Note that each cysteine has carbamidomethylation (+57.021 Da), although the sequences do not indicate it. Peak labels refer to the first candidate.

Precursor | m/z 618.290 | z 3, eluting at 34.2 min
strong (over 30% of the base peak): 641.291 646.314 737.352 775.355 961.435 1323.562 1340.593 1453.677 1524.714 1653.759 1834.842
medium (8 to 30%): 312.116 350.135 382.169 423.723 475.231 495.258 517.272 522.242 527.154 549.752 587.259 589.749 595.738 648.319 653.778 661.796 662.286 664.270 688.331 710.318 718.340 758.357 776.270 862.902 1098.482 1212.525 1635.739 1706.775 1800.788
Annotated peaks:
m/z 312.12: b3-NH3
m/z 382.17: b4-H2O
m/z 495.26: b5-H2O
m/z 517.27: y4
m/z 549.75: y8++
m/z 646.31: y5
m/z 661.80: y10-H2O++
m/z 662.29: y10-NH3++
m/z 718.34: y11-H2O++
m/z 737.35: b7-H2O
m/z 775.36: y6
m/z 862.90: y14++
m/z 961.44: y7
m/z 1212.53: y9
m/z 1323.56: y10-NH3
m/z 1340.59: y10
m/z 1453.68: y11
m/z 1524.71: y12
m/z 1635.74: y13-H2O
m/z 1653.76: y13
m/z 1706.78: y14-H2O
Matches:
1. QAEALQNHWEENVER: 99%
Modified residues: none; Elemental formula: C78H117N25O28; Theoretical neutral mass: 1851.8500 Da; Share of listed intensity explained: 70%; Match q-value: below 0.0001; Order not shown by the fragments: N12-R15

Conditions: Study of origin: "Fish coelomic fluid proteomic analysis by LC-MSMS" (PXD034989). Digestion protease: trypsin. These spectra were measured on timsTOF Pro.